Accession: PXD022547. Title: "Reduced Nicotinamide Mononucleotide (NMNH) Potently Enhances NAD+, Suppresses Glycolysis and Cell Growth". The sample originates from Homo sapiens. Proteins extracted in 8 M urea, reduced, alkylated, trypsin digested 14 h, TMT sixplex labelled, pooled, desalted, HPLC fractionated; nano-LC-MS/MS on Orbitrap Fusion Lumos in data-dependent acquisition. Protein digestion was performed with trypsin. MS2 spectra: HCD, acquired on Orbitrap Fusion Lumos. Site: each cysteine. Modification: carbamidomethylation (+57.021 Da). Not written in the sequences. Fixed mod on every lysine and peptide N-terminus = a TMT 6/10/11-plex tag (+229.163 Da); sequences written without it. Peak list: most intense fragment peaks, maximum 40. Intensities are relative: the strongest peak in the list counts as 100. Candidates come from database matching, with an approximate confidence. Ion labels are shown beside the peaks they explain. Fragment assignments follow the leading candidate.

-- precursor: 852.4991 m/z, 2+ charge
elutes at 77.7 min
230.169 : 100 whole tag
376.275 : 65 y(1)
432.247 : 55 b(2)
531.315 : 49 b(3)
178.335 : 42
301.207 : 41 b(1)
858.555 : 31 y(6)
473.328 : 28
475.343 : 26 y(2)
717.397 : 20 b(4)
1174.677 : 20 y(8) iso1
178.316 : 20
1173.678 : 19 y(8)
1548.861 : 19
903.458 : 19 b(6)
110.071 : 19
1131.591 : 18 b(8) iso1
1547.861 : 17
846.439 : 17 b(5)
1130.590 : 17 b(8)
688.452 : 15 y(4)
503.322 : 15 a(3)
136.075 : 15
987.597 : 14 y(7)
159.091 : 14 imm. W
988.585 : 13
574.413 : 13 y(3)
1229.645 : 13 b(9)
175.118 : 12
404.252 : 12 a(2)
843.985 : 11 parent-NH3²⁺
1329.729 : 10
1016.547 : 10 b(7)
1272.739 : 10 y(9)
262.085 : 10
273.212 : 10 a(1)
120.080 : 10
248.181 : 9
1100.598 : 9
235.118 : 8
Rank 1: AMVWEGLNVVK (confidence 99%)
Chemical formula: C73[13C]8H132N16[15N]2O19S
Error: -0.6 ppm
Share of listed intensity explained: 72%
Backbone bonds with an ion: 10 of 10
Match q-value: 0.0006
Precursor neutral mass: 1702.984 Da
Order taken from the database: none